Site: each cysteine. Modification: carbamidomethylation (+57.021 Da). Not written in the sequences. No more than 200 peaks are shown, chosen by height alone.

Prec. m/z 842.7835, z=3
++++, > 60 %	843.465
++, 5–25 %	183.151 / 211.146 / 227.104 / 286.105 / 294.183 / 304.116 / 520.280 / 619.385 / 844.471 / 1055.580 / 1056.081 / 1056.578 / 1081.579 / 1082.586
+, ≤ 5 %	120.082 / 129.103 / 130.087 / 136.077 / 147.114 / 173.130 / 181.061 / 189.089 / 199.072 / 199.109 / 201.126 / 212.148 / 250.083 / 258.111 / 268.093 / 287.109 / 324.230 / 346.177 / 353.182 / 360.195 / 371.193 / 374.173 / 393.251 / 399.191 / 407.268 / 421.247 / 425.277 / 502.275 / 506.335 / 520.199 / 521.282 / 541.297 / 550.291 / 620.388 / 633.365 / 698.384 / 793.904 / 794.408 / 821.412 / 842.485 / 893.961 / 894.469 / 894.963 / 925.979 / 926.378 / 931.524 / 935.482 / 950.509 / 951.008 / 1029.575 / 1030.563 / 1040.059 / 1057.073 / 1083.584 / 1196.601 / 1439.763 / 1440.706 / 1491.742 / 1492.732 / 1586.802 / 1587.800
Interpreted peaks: 147.114 (y1), 619.385 (y5), 1081.579 (y9), 541.297 (y9++), 1196.601 (y10), 1586.802 (y13), 793.904 (y13++), 893.961 (y15++), 950.509 (y16++), 1055.580 (y18++), 304.116 (b3), 129.103 (y1-H2O), 130.087 (y1-NH3), 199.072 (b2-H2O), 286.105 (b3-H2O), 399.191 (b4-H2O), 189.089 (a2), 324.230 (IPL internal), 360.195 (PYV internal), 425.277 (PLIT internal), 120.082 (imm. F), 136.077 (imm. Y), 287.109 (b3-H2O 13C), 620.388 (y5 13C), 794.408 (y13++ 13C), 894.469 (y15++ 13C), 894.963 (y15++ 13C2), 951.008 (y16++ 13C), 1056.081 (y18++ 13C), 1056.578 (y18++ 13C2), 1057.073 (y18++ 13C3), 1082.586 (y9 13C), 1083.584 (y9 13C2), 1587.800 (y13 13C)
Peptide: ESSIPLITVFDKDPNNHPYVIK
Probability correct: 0.90
Mods: none | Chemical formula: C116H180N28O35 | Calculated monoisotopic mass: 2525.3166 Da | Precursor mass error: +4.8 ppm | Share of listed intensity explained: 36% | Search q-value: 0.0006 | Measured neutral mass: 2525.329 Da

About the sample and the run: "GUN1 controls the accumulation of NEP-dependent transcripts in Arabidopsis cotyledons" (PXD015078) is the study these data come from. The sample analysed here came from Arabidopsis thaliana. The sample: strain: Col-0; genotype: wild type; material: seedlings (cotyledons); treatment: lincomycin; time: 6 days after sowing; extract: soluble protein fraction. Enzyme: trypsin. Spectrometer: Q Exactive.